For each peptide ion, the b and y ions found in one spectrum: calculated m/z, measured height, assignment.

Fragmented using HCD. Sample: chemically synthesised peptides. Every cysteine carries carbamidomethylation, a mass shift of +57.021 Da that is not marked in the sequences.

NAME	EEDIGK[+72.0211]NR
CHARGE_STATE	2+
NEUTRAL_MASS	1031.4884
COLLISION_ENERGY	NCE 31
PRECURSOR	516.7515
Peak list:
[175.12 44] <y_1>; [259.09 5] <b_2>; [273.65 1] <y_4(2+)>; [289.16 12] <y_2>; [330.20 6] <y_5(2+)>;
[374.12 8] <b_3>; [387.71 1] <y_6(2+)>; [452.23 1] <y_7(2+)>; [487.20 1] <b_4>; [489.28 9] <y_3>;
[544.22 1] <b_5>; [546.30 100] <y_4>; [659.38 16] <y_5>; [744.34 1] <b_6>; [774.41 24] <y_6>;
[903.45 1] <y_7>

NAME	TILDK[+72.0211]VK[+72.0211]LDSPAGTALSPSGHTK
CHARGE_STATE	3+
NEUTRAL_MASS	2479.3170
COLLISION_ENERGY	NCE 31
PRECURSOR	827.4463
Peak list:
[147.11 18] <y_1>; [215.14 100] <b_2>; [248.16 11] <y_2>; [313.67 19] <y_6(2+)>; [328.22 5] <b_3>;
[471.78 9] <b_7(2+)>; [528.28 24] <y_11(2+)>; [563.80 9] <y_12(2+)>; [612.32 19] <y_13(2+)>; [626.33 76] <y_6>;
[629.35 7] <b_10(2+)>; [643.37 23] <b_5>; [713.35 67] <y_15(2+)>; [713.36 67] <y_7>; [741.91 1] <b_13(2+)>;
[742.43 12] <b_6>; [769.89 18] <y_16(2+)>; [826.44 36] <y_8>; [869.95 4] <y_17(2+)>; [897.48 24] <y_9>;
[942.55 12] <b_7>; [998.53 14] <y_10>; [1019.54 5] <y_19(2+)>; [1055.55 38] <y_11>; [1117.09 2] <b_21(2+)>;
[1126.59 1] <y_12>; [1133.60 10] <y_21(2+)>; [1170.66 4] <b_9>; [1190.14 2] <y_22(2+)>; [1223.64 29] <y_13>;
[1257.69 10] <b_10>; [1310.67 5] <y_14>; [1425.70 8] <y_15>; [1538.78 6] <y_16>

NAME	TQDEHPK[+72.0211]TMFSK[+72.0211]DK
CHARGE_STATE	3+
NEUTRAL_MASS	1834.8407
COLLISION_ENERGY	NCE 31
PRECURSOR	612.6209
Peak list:
[147.11 15] <y_1>; [230.11 17] <b_2>; [262.14 9] <y_2>; [306.12 1] <b_5(2+)>; [345.14 1] <b_3>;
[348.68 1] <y_5(2+)>; [414.20 9] <y_6(2+)>; [454.71 2] <b_7(2+)>; [462.26 3] <y_3>; [505.23 1] <b_8(2+)>;
[549.29 17] <y_4>; [564.78 1] <y_8(2+)>; [611.24 6] <b_5>; [613.31 100] <y_9(2+)>; [644.29 1] <b_10(2+)>;
[681.84 12] <y_10(2+)>; [696.36 15] <y_5>; [746.36 4] <y_11(2+)>; [803.87 31] <y_12(2+)>; [827.40 12] <y_6>;
[867.90 4] <y_13(2+)>; [908.41 1] <b_7>; [928.44 11] <y_7>; [1009.46 1] <b_8>; [1128.56 5] <y_8>;
[1140.50 1] <b_9>; [1225.61 18] <y_9>; [1362.67 1] <y_10>

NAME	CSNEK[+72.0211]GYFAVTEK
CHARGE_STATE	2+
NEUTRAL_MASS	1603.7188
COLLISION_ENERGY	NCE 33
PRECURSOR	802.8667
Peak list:
[147.11 72] <y_1>; [276.16 12] <y_2>; [377.20 81] <y_3>; [476.27 31] <y_4>; [547.31 40] <y_5>;
[694.38 34] <y_6>; [857.44 22] <y_7>; [914.46 100] <y_8>; [1114.58 36] <y_9>; [1243.62 13] <y_10>;
[1357.66 9] <y_11>

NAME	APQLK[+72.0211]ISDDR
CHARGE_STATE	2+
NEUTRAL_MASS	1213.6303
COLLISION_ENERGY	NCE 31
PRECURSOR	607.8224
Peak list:
[169.10 37] <b_2>; [175.12 100] <y_1>; [290.15 45] <y_2>; [297.16 14] <b_3>; [362.22 2] <b_6(2+)>;
[405.17 3] <y_3>; [410.24 9] <b_4>; [492.20 29] <y_4>; [520.77 2] <b_9(2+)>; [523.78 6] <y_8(2+)>;
[572.30 38] <y_9(2+)>; [605.29 27] <y_5>; [610.36 9] <b_5>; [805.41 23] <y_6>; [918.49 34] <y_7>;
[925.50 1] <b_8>; [1040.53 1] <b_9>; [1046.55 44] <y_8>; [1143.60 2] <y_9>

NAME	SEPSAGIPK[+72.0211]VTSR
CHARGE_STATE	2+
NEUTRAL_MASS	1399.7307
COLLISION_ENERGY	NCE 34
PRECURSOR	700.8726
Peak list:
[175.12 13] <y_1>; [217.08 5] <b_2>; [262.15 1] <y_2>; [314.13 1] <b_3>; [363.20 3] <y_3>;
[380.22 6] <y_6(2+)>; [462.27 2] <y_4>; [472.20 1] <b_5>; [529.23 2] <b_6>; [592.84 11] <y_11(2+)>;
[642.31 1] <b_7>; [657.36 6] <y_12(2+)>; [662.38 1] <y_5>; [759.44 100] <y_6>; [872.52 5] <y_7>;
[929.54 26] <y_8>; [1000.58 17] <y_9>; [1087.61 17] <y_10>; [1184.66 15] <y_11>